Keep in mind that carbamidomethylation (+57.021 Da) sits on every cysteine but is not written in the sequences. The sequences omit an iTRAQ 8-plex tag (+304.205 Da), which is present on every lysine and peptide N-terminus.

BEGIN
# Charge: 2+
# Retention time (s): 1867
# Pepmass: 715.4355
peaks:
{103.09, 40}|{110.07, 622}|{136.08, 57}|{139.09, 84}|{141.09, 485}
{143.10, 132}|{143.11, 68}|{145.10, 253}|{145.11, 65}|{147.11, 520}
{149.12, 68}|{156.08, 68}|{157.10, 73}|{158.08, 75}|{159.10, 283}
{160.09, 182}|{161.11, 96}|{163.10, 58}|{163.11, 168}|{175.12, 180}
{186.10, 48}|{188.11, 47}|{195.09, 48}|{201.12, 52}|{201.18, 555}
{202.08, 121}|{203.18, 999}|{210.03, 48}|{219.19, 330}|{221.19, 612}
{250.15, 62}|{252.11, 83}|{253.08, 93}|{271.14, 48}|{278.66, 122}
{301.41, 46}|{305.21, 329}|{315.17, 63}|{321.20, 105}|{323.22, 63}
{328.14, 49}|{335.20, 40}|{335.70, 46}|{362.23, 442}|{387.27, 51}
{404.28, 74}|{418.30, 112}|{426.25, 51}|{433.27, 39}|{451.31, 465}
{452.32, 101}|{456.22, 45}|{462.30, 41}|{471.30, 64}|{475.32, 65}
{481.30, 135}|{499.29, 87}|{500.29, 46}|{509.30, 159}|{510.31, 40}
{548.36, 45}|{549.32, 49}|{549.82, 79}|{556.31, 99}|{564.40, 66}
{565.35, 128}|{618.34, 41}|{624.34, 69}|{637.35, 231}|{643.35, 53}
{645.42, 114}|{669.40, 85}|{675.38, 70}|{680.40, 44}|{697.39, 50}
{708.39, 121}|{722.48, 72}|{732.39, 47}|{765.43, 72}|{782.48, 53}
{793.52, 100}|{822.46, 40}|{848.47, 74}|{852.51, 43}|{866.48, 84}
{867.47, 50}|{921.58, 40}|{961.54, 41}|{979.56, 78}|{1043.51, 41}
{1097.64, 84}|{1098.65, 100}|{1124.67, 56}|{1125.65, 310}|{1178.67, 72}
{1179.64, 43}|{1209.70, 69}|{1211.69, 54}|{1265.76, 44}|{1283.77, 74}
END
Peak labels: 362.23 (b1); 451.31 (y1); 481.30 (a2); 509.30 (b2); 564.40 (y2); 637.35 (b3); 708.39 (b4); 722.48 (y4); 765.43 (b5); 793.52 (y5); 848.47 (b6-H2O); 866.48 (b6); 921.58 (y6); 961.54 (b7-H2O); 979.56 (b7)
Candidate peptides:
1) GFQAGTLK - secure
Molecular formula: C51[13C]14H108N16[15N]2O17 | Monoisotopic mass: 1428.8550 Da | Mass error: +1.0 ppm | Intensity explained: 17% | Organism: Penaeus vannamei

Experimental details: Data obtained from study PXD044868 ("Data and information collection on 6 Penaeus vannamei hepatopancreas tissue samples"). In terms of species, the sample is from Penaeus vannamei. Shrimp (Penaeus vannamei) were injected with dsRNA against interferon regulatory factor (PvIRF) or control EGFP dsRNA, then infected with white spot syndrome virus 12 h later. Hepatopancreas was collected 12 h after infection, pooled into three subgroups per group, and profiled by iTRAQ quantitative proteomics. The sample: material: hepatopancreas; treatment: white spot syndrome virus infection; time: 12 h post infection. The digesting enzyme was trypsin. Mass spectrometer used: Q Exactive HF.